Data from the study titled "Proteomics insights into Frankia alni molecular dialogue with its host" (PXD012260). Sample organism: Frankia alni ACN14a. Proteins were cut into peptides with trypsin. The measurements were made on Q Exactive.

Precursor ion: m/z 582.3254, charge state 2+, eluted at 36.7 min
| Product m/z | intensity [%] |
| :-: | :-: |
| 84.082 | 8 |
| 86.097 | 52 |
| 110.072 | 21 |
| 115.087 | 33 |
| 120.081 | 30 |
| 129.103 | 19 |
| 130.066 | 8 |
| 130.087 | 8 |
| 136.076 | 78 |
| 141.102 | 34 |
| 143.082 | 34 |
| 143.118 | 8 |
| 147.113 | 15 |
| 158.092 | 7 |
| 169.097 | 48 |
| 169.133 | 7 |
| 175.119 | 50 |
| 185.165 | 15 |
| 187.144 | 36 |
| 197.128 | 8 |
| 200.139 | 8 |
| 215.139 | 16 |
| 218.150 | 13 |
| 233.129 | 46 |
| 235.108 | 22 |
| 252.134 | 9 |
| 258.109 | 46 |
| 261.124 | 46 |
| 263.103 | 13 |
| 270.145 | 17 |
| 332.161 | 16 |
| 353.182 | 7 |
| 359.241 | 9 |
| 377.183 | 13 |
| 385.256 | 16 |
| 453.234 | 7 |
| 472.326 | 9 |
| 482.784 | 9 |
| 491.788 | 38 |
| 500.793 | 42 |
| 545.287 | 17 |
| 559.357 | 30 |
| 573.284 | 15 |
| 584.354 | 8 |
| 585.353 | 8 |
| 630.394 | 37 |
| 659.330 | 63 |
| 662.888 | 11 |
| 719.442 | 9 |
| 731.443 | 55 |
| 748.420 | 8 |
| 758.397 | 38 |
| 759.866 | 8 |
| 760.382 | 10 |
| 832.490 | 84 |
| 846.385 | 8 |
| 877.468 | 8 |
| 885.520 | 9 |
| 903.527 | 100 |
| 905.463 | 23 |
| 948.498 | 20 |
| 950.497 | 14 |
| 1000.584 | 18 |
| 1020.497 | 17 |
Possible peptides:
1. YPATTASIALR | high
PTMs: none
Chemical formula: C52H86N14O16
Cleavages seen: 9 of 10
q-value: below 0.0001
Fragment assignments: 903.53: y9; 832.49: y8; 136.08: imm Y; 731.44: y7; 86.10: imm L/I; 175.12: y1; 169.10: internal-PA; 261.12: b2; 233.13: a2; 500.79: y10^2; 491.79: y10-18^2; 630.39: y6; 141.10: internal-PA-28; 559.36: y5; 1000.58: y10; 270.15: internal-PAT; 332.16: b3; 472.33: y4; 359.24: y3; 252.13: internal-PAT-18; 885.52: y9-18; 158.09: y1-17
Further peaks fit a co-eluting peptide: AADFVNC[Carbamidomethyl]PLR/2 at m/z 581.79, with 143.08: b2; 258.11: b3; 385.26: y3; 545.29: y4; 659.33: y5; 758.40: y6; 905.46: y7; 1020.50: y8